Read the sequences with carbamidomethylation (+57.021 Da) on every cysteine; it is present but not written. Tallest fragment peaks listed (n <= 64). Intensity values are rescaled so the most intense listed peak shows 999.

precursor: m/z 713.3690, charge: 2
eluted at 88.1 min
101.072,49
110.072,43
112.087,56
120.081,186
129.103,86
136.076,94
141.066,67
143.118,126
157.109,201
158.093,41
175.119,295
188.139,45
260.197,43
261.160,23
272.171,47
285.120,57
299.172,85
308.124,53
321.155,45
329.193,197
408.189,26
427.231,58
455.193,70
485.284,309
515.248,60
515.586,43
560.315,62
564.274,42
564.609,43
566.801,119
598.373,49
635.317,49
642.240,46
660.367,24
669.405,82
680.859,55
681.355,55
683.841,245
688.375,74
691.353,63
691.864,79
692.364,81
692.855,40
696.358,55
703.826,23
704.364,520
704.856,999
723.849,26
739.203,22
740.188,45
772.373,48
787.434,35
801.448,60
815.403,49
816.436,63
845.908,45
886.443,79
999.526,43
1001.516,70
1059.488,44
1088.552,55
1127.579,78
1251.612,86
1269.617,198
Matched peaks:
mz,ion
175.119,y1
1059.488,y9
1269.617,y11
635.317,y11^2
816.436,b7
1001.516,b9
1088.552,b10
1251.612,b11
157.109,y1-H2O
158.093,y1-NH3
321.155,y2-NH3
408.189,y3-NH3
704.364,prec-H2O^2
704.856,prec-NH3^2
261.160,LF internal
101.072,Q immonium
112.087,R-NH3 immonium
120.081,F immonium
136.076,Y immonium
Assignment: RPLFNTSGQSYR (prob. 99%)
Molecular formula: C62H96N20O19
Theoretical neutral mass: 1424.7161 Da
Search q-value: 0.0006
Residues the ladder does not order: P2-L3, F4-S7, G8-Q9

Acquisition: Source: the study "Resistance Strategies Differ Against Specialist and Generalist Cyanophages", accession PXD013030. Conditions of this sample: organism: Synechococcus; treatment: cyanophage infection. Protease used: trypsin. Instrument used: Q Exactive. Fragmentation used: HCD.